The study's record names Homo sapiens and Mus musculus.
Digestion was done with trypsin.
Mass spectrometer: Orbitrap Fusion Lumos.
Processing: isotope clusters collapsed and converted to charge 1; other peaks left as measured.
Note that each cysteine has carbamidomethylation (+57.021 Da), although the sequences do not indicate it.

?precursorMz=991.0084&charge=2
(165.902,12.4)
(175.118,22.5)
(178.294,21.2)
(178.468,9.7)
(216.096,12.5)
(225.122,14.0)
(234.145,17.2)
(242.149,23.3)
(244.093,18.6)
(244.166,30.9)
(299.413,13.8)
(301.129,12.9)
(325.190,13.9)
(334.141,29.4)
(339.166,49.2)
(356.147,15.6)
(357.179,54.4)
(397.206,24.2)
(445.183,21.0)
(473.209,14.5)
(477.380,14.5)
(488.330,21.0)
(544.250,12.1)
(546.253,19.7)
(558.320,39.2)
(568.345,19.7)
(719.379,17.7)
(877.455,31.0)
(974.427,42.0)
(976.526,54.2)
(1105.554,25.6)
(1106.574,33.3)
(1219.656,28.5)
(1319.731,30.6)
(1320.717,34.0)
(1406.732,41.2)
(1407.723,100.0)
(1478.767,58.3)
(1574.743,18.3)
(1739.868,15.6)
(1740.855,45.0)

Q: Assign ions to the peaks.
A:
| m/z | ion |
|---|---|
| 175.12 | y1 +R |
| 488.33 | y4 +GKK |
| 877.46 | y7 +MEE |
| 976.53 | y8 +V |
| 1105.55 | y9 +E |
| 1406.73 | y12 +STI |
| 1739.87 | y15 +DFA |
| 242.15 | b2 +LQ |
| 357.18 | b3 +D |
| 225.12 | b2-NH3 |
| 339.17 | b3-H2O |
| 334.14 | internal-DFA |

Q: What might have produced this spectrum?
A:
* LQDFASTIEVMEEGKKR 0.99

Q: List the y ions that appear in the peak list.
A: y1, y4, y7, y8, y9, y12 and y15.